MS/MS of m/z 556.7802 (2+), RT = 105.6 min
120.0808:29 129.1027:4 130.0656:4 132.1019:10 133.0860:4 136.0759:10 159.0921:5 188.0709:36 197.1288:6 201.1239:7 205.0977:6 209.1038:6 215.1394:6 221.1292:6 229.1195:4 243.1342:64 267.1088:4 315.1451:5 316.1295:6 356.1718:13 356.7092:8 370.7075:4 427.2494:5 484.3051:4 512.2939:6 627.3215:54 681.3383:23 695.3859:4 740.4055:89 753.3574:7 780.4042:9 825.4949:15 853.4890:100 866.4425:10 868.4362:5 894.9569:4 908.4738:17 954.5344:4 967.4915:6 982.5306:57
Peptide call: AHFPLDVQW - 99%
PTMs: none
Calculated mass: 1111.5451 Da
Precursor mass error: +0.7 ppm
Share of listed intensity explained: 18%
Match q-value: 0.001
From protein: Lysosomal alpha-glucosidase (GAA, P10253)
Residues: 394-402
Taxon: Homo sapiens
Order not shown by the fragments: A1-H2, P4-D6
Assigned peaks:
mz,ion
120.0808,imm(F)
159.0921,imm(W)
205.0977,y1
209.1038,b2
315.1451,y2-H2O
316.1295,y2-NH3
356.1718,b3
681.3383,b6
780.4042,b7
908.4738,b8

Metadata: Sample from Homo sapiens. Data were acquired on peptides that had not been treated with a protease. MS/MS acquired on Orbitrap Ascend.